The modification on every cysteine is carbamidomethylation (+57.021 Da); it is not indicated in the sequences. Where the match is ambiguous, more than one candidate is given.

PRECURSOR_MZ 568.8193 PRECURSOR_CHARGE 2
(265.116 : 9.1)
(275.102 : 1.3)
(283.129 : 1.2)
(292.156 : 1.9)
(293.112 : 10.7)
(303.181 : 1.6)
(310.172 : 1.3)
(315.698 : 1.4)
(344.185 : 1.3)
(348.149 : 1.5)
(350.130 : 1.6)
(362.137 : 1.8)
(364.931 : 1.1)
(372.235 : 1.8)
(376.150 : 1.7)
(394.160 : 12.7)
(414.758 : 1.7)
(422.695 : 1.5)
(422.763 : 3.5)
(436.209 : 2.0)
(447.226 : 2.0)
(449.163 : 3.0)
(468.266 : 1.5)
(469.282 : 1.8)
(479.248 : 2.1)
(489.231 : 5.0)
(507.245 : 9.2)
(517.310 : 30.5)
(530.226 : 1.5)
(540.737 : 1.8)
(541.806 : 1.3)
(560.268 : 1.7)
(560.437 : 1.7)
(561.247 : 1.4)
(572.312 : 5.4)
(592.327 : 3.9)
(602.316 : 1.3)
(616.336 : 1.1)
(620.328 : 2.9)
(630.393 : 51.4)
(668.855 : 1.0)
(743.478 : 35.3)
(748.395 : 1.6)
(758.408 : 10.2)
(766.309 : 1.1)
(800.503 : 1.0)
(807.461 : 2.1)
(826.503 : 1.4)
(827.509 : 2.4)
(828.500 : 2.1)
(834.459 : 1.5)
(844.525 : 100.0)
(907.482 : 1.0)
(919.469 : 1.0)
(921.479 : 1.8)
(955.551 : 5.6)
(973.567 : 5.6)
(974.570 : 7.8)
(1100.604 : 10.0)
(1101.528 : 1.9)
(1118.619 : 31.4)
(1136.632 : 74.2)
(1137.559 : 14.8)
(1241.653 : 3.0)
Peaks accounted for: a2 265.12 | b2-18 275.10 | b2 293.11 | y2 303.18 | y4^2 315.70 | b3-18 376.15 | b3 394.16 | y6^2 422.76 | a4 479.25 | b4-18 489.23 | b4 507.25 | y3 517.31 | b5-18 602.32 | b5 620.33 | y4 630.39 | y5 743.48 | y6-18 826.50 | b6 834.46 | y6 844.53 | y7-18 955.55 | y7 973.57 | p 1136.63
Peptide candidates:
* YETLLK(+86.04)QR (confidence 0.90)
Molecular formula: C51H85N13O16; Mass error: +0.3 ppm; Matched intensity: 72%; Cleavages seen: 6 of 7; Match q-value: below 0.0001; Neutral mass: 1135.624 Da

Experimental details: organism=Mus musculus. Experimental condition: material: kidney. The protease used was trypsin. What were the spectra measured on? timsTOF Pro. These are deconvoluted peaks, so an ion of higher charge, the precursor included, can appear at its 1+ m/z.